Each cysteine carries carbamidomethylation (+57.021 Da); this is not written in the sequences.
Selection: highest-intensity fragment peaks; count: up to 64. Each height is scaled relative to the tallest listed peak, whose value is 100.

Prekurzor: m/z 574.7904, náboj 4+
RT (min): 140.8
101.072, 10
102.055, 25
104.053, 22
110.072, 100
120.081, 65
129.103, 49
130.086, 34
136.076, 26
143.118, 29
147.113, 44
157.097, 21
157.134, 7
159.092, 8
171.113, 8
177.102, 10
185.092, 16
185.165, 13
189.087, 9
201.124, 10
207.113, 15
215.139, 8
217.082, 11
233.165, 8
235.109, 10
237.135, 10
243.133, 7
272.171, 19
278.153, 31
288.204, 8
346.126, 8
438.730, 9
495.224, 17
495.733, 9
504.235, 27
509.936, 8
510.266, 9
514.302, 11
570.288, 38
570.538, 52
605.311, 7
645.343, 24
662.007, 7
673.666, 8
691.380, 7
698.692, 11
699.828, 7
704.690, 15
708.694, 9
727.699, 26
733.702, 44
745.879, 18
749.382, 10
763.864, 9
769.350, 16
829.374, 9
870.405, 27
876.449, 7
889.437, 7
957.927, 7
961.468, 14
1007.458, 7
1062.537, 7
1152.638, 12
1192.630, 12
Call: PSEELVDRIIHHTSFQEMK - 0.90
PTMs: none
Elemental formula: C100H158N28O32S
From protein: Sulfotransferase 1E1 (SULT1E1, P49888)
Position in protein: 214-232
Precursor neutral mass: 2295.132 Da
Order taken from the database: E3-H11, S14-E17
Explained peaks: 147.113 y1, 278.153 y2, 769.350 y6, 870.405 y7, 1007.458 y8, 504.235 y8 2+, 704.690 y17 3+, 733.702 y18 3+, 185.092 b2, 645.343 b11 2+, 509.936 b13 3+, 673.666 b17 3+, 129.103 y1-H2O, 130.086 y1-NH3, 495.224 y8-H2O 2+, 157.097 a2, 570.288 precursor-H2O 4+, 570.538 precursor-NH3 4+, 189.087 int(TS), 207.113 int(SF-CO), 215.139 int(EL-CO), 217.082 int(SE), 235.109 int(SF), 243.133 int(EL), 346.126 int(SEE), 101.072 imm. Q, 102.055 imm. E, 104.053 imm. M, 110.072 imm. H, 120.081 imm. F, 510.266 b13 3+ 13C

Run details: The biological material was derived from Homo sapiens. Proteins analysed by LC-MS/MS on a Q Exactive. Conditions of this sample: method: Q Exactive, LC-MS/MS. The enzyme used for digestion was trypsin. These are HCD spectra.